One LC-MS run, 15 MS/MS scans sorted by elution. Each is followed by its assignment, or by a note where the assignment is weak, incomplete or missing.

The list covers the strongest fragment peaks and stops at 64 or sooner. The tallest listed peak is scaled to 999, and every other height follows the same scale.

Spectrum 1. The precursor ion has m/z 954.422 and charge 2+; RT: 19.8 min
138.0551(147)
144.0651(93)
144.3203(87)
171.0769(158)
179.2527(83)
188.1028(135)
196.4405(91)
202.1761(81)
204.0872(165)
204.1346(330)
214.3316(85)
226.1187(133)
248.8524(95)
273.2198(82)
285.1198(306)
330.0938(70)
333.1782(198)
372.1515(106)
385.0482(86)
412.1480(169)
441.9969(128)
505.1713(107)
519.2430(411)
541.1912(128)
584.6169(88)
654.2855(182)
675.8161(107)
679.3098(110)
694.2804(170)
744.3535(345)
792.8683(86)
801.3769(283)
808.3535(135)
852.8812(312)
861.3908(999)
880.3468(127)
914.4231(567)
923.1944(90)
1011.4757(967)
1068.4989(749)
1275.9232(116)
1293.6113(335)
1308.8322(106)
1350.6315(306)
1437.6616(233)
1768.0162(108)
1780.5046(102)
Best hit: GEP[+15.9949]GNSGPQGPP[+15.9949]GPQGEEGK, 70%
Neutral mass: 1906.829 Da
Peak assignments: 861.3908: y18^2; 1011.4757: y10; 1068.4989: y11; 914.4231: y9; 519.2430: y5; 744.3535: y7; 1293.6113: y13; 204.1346: y2; 852.8812: y18-17^2; 285.1198: P[+15.9949]GN internal; 1350.6315: y14; 801.3769: y8; 1437.6616: y15; 333.1782: y3; 694.2804: b8-18; 171.0769: P[+15.9949]G internal; 226.1187: PQ internal; 541.1912: b6-17; 880.3468: b10-17; 675.8161: y14^2; 372.1515: P[+15.9949]GNS internal

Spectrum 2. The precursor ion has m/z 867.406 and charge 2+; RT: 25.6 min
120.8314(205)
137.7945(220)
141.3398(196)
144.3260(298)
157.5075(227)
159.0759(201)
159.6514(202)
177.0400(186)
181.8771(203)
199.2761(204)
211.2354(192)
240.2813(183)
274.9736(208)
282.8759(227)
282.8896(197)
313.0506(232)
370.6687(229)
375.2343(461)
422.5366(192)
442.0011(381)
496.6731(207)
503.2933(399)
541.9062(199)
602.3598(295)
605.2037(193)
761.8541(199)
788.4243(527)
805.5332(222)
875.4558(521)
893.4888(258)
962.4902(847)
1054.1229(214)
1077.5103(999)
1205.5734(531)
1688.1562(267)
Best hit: ASAGNQQDSSGEVQSLR, 99%
Modifications: none; Matched intensity: 45%; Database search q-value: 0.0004; Neutral mass: 1732.797 Da; Peptide ends: one end was not made by the enzyme
Peak assignments: 1077.5103: y10; 962.4902: y9; 1205.5734: y11; 788.4243: y7; 875.4558: y8; 375.2343: y3; 503.2933: y4; 602.3598: y5; 159.0759: b2

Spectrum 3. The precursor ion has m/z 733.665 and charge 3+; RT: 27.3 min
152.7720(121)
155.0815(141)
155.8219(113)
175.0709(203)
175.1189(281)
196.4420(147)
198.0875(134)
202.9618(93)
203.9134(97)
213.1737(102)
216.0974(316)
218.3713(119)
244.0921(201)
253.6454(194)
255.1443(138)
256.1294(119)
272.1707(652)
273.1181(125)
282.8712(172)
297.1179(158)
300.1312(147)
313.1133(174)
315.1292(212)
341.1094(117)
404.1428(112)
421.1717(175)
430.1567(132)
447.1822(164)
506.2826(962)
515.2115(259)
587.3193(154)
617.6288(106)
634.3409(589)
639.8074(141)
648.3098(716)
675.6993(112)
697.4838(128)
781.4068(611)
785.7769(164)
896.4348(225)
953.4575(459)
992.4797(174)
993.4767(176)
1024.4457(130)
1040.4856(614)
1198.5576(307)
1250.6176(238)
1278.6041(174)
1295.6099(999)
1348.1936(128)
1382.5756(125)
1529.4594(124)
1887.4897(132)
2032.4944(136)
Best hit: SSRDQGGSQ[+0.9840]PGTSGDFGAPHPR, 45% / SSRDQ[+0.9840]GGSQPGTSGDFGAPHPR, 40%
Neutral mass: 2197.973 Da
Peak assignments, assuming the first: 1295.6099: y13; 506.2826: y4; 648.3098: y13^2; 272.1707: y2; 1040.4856: y10; 781.4068: y7; 634.3409: y6; 953.4575: y9; 216.0974: DQ-28 internal; 1198.5576: y12; 175.1189: y1; 515.2115: PGTSGD internal; 896.4348: y8; 175.0709: b2; 244.0921: DQ internal; 253.6454: y4^2; 155.0815: PG internal; 255.1443: y2-17; 256.1294: PGT internal

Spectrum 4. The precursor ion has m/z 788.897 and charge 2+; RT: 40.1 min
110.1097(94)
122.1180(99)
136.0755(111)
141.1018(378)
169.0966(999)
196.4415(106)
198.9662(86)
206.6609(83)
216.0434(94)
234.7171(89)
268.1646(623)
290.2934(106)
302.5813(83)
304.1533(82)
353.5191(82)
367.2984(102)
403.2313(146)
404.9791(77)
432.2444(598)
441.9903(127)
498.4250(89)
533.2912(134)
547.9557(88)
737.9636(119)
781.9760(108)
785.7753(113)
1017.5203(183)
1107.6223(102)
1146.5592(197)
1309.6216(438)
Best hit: PAVYEEVQQTPSTK, 90%
Modifications: none; Matched intensity: 64%; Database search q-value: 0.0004; Neutral mass: 1575.779 Da
Peak assignments: 169.0966: b2; 268.1646: b3; 432.2444: y4; 1309.6216: y11; 141.1018: a2; 1146.5592: y10; 1017.5203: y9; 533.2912: y5; 136.0755: imm Y

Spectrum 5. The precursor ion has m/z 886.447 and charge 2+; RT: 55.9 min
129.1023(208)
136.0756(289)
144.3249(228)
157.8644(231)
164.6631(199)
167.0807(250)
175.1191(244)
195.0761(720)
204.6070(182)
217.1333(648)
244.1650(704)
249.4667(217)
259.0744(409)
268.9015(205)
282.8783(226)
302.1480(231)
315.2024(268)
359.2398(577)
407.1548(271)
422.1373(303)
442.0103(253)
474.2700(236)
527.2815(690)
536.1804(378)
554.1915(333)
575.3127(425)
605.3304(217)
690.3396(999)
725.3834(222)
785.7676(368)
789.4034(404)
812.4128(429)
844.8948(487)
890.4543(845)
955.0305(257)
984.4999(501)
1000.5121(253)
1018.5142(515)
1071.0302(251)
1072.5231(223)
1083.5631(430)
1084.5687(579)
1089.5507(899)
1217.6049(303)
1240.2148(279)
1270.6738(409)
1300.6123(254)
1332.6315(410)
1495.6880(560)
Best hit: PFGGGSSVVTASPTPDAPK, 90%
Modifications: none; Matched intensity: 26%; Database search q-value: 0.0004; Neutral mass: 1770.879 Da
Peak assignments: 244.1650: y2; 527.2815: y5; 217.1333: a2; 1084.5687: y11 M+1; 984.4999: y10; 1083.5631: y11; 812.4128: y8; 315.2024: y3; 302.1480: b3; 725.3834: y7; 129.1023: y1-18

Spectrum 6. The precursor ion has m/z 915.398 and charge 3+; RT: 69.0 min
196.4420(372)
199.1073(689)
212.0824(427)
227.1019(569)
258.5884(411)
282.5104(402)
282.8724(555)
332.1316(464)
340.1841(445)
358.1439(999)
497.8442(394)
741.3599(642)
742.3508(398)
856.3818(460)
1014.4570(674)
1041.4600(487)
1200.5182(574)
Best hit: MPELAESTPEEDSKADASN[+0.9840]SAC[+57.0215]LYK, 60%
Neutral mass: 2743.172 Da
Peak assignments: 358.1439: b3; 1014.4570: y9; 741.3599: y6; 1200.5182: y11; 856.3818: y7; 340.1841: PEL internal

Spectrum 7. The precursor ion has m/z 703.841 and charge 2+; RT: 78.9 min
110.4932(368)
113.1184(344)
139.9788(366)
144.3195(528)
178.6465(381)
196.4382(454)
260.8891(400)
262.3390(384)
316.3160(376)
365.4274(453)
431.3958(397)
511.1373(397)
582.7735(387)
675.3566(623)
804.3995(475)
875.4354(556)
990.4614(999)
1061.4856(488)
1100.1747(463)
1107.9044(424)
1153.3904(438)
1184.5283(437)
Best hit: LTMADAELNC[+57.0215]IR, 90%
Modifications: carbamidomethylation on C10; Matched intensity: 26%; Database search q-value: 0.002; Neutral mass: 1405.667 Da; Peptide ends: one end was not made by the enzyme
Peak assignments: 990.4614: y8; 675.3566: y5; 875.4354: y7; 804.3995: y6

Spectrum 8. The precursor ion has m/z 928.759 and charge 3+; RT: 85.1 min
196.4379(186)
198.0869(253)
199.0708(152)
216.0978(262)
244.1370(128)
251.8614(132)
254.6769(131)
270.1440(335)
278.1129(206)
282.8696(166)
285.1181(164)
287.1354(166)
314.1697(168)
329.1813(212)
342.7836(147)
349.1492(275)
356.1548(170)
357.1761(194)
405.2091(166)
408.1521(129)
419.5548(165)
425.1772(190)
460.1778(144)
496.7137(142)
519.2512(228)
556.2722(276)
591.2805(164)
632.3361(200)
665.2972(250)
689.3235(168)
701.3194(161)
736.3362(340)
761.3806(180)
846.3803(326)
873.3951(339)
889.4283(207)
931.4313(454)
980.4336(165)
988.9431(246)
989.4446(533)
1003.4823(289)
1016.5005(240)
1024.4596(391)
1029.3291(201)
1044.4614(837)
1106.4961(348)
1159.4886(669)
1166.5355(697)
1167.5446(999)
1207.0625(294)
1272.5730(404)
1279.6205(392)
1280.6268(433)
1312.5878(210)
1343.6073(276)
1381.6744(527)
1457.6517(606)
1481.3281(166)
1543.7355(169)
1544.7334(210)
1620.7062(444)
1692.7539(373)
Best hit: ASQSSLYAN[+0.9840]GIAYNAIDGNHANNFDR, 99%
Modifications: deamidation on N9; Matched intensity: 41%; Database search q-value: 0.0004; Neutral mass: 2783.255 Da
Peak assignments: 1044.4614: y9; 1159.4886: y10; 1457.6517: y13; 989.4446: y18^2 M+1; 931.4313: y17^2; 1620.7062: y14; 1272.5730: y11; 1024.4596: y19^2; 736.3362: y6; 873.3951: y7; 846.3803: y15^2; 556.2722: b6-18; 1343.6073: y12; 349.1492: AYN internal; 665.2972: y5; 988.9431: y18^2; 357.1761: AN[+0.9840]GI internal; 356.1548: b4-18; 287.1354: b3; 980.4336: b10

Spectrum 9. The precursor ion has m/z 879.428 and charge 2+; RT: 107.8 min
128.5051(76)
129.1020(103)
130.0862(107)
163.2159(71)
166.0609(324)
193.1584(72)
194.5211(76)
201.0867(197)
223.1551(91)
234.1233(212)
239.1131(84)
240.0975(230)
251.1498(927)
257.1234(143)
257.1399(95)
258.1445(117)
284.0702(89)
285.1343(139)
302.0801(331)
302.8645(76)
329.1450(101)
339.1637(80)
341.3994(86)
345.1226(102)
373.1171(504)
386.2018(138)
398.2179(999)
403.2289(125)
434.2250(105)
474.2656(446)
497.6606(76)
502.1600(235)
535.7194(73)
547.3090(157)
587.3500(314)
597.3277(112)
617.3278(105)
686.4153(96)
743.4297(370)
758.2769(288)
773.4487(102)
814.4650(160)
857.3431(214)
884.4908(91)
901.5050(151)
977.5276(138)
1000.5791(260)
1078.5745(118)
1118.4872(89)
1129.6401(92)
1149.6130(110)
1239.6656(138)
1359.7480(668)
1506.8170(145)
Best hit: C[+39.9949]SAAEQQVQSVLAQQK, 70%
Neutral mass: 1756.841 Da
Peak assignments: 373.1171: b4; 474.2656: y4; 302.0801: b3; 587.3500: y5; 758.2769: b7; 1000.5791: y9; 502.1600: b5; 857.3431: b8; 901.5050: y8; 1239.6656: y11-17; 386.2018: y3-17; 403.2289: y3; 258.1445: y2-17; 130.0862: y1-17; 129.1020: y1-18; 345.1226: a4; 773.4487: y7; 329.1450: AEQ internal; 686.4153: y6; 284.0702: b3-18

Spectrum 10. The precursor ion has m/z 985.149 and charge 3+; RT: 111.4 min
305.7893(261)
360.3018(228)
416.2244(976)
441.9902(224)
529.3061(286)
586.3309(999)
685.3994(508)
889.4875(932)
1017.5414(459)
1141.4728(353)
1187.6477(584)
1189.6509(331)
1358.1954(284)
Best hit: GSSGESGPP[+15.9949]GPSGAP[+15.9949]GTSGPLGLQGFVGLP[+15.9949]GAR, 30%
Neutral mass: 2952.425 Da
Peak assignments: 586.3309: y6; 416.2244: y4; 889.4875: y9; 1187.6477: y12; 685.3994: y7; 1017.5414: y10; 1141.4728: b14; 529.3061: y5

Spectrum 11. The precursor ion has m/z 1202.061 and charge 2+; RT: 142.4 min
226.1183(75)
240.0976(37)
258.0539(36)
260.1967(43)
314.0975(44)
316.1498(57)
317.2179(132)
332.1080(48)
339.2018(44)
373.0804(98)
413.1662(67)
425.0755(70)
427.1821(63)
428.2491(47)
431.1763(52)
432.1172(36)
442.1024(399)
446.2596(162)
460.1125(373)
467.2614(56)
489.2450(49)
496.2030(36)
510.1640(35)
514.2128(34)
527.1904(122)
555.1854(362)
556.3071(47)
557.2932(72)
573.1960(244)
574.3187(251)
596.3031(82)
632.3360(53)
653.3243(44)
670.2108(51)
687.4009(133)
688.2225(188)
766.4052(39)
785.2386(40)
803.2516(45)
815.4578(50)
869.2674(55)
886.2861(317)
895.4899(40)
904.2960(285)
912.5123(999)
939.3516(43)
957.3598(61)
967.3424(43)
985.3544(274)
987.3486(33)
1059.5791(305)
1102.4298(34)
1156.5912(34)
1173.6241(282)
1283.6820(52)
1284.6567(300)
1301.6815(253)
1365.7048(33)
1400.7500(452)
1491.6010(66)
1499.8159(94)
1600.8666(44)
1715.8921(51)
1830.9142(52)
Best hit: C[+57.0215]N[-17.0265]DSLDDTVVQNFPQIQEGLK, 75%
Neutral mass: 2402.107 Da
Peak assignments: 912.5123: y8; 1400.7500: y12; 442.1024: b4-18; 460.1125: b4; 555.1854: b5-18; 886.2861: b8-18; 1059.5791: y9; 1284.6567: y11-17; 904.2960: b8; 1173.6241: y10; 985.3544: b9-18; 1301.6815: y11; 574.3187: y5; 573.1960: b5; 688.2225: b6; 446.2596: y4; 687.4009: y6; 317.2179: y3; 373.0804: b3; 1499.8159: y13; 596.3031: PQIQE internal; 226.1183: PQ internal; 557.2932: y5-17; 413.1662: N[-17.0265]DSL internal; 1491.6010: b13; 316.1498: DSL internal; 467.2614: PQIQ internal; 1283.6820: y11-18; 431.1763: DSLD internal; 1830.9142: y16; 1715.8921: y15; 670.2108: b6-18; 815.4578: y7; 489.2450: VQNF internal; 332.1080: DDT internal; 428.2491: y4-18; 556.3071: y5-18; 803.2516: b7; 339.2018: PQI internal; 653.3243: PQIQEG internal; 1600.8666: y14; 314.0975: DDT-18 internal; 260.1967: y2; 895.4899: y8-17; 785.2386: b7-18; 432.1172: a4; 258.0539: b2; 1102.4298: b10; 1156.5912: y10-17

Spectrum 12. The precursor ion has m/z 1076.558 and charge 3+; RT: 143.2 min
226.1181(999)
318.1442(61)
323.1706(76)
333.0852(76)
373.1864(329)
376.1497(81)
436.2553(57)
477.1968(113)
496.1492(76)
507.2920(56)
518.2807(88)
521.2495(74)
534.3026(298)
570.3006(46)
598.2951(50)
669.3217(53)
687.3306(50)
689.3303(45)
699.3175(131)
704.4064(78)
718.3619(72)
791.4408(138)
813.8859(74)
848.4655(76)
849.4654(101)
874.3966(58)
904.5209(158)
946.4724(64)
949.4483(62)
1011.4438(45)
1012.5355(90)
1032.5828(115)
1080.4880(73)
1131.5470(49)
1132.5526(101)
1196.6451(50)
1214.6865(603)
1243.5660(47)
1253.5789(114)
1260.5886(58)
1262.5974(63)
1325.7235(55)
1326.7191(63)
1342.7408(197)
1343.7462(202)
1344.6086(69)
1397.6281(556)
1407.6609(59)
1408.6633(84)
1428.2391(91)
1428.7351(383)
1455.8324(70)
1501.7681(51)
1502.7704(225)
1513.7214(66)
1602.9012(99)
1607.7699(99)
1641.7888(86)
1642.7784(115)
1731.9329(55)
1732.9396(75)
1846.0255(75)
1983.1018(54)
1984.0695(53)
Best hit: PQFPGASAEFVDHLEFIQPNVISGIPVYR, 90%
Modifications: none; Matched intensity: 47%; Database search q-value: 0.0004; Neutral mass: 3226.652 Da
Peak assignments: 226.1181: b2; 1214.6865: y11; 373.1864: b3; 534.3026: y4; 1343.7462: y12 M+1; 1342.7408: y12; 904.5209: y8; 791.4408: y7; 1602.9012: y14; 1428.2391: y26^2; 704.4064: y6; 1732.9396: y15 M+1; 1455.8324: y13; 1326.7191: y12-17 M+1; 1731.9329: y15; 1325.7235: y12-17; 1501.7681: y27^2; 598.2951: b6; 1131.5470: b11; 570.3006: a6

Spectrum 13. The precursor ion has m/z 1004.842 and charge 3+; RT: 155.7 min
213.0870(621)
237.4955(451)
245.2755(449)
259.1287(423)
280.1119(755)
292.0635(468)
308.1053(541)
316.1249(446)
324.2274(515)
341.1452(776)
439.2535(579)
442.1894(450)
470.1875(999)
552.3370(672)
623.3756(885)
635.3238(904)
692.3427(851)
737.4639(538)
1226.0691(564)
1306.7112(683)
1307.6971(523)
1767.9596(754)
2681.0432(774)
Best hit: LPIIDIAPMDVGAPDQEFGVEIGPVC[+57.0215]FL, 60%
Neutral mass: 3011.504 Da
Peak assignments: 470.1875: PDQE internal; 635.3238: y5; 623.3756: PIIDIA internal; 692.3427: y6; 341.1452: PDQ internal; 1306.7112: b13; 552.3370: b5; 439.2535: PIID internal; 324.2274: b3

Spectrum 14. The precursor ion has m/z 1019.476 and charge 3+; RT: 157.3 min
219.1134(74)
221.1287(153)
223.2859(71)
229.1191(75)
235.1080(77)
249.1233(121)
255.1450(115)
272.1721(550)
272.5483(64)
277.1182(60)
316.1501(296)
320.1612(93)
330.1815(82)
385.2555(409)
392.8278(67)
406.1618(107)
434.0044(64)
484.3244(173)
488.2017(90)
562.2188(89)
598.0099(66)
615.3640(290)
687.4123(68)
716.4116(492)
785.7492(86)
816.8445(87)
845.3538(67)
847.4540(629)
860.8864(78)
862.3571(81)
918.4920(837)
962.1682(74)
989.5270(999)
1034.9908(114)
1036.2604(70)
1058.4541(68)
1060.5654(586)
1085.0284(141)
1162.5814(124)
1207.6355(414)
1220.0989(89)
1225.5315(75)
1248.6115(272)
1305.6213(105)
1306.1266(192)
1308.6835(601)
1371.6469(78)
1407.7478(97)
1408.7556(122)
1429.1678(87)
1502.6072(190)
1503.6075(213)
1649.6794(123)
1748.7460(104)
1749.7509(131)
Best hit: SLDMDGNGVVSFEEFVTFAAAMTMVLPR + a sodium ion in place of a proton (+21.982 Da) (site open), 90%
Neutral mass: 3055.406 Da
Peak assignments: 989.5270: y9; 918.4920: y8; 847.4540: y7; 1308.6835: y12; 1060.5654: y10; 272.1721: y2; 716.4116: y6; 1207.6355: y11; 385.2555: y3; 316.1501: b3; 615.3640: y5; 1503.6075: b14 M+1; 1306.1266: y24^2 M+1; 1502.6072: b14; 484.3244: y4; 221.1287: TF-28 internal; 1749.7509: b16 M+1; 1162.5814: y21^2; 1649.6794: b15; 1408.7556: y13 M+1; 249.1233: TF internal; 255.1450: y2-17; 1034.9908: y18^2; 1305.6213: y24^2; 1748.7460: b16; 1407.7478: y13; 320.1612: TFA internal; 562.2188: b5; 235.1080: SF internal; 229.1191: LD internal; 219.1134: FA internal; 1058.4541: b11-17; 277.1182: EF internal

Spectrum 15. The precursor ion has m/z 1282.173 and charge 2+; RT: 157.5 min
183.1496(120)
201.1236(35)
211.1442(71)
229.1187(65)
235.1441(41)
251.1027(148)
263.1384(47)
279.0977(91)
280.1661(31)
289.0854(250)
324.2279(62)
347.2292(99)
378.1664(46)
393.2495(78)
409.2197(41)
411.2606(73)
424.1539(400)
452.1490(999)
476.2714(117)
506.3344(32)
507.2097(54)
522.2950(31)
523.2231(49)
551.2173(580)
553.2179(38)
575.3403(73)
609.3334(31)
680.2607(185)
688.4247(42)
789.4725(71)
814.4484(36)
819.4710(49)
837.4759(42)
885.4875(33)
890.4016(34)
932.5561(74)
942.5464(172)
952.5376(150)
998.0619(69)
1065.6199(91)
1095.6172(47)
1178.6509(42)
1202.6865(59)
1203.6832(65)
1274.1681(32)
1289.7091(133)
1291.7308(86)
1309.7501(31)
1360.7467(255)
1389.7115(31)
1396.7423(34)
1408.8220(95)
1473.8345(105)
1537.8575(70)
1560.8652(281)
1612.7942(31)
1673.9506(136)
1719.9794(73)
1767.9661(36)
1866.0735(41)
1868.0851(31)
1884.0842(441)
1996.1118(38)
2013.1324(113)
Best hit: unidentified
Neutral mass: 2562.331 Da

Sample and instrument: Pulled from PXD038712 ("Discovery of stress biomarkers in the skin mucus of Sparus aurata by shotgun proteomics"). Organism: Sparus aurata. Recorded for this sample: material: skin mucus; treatment: hypoxia. Proteins were subjected to digestion with trypsin. The measurements were made on Q Exactive.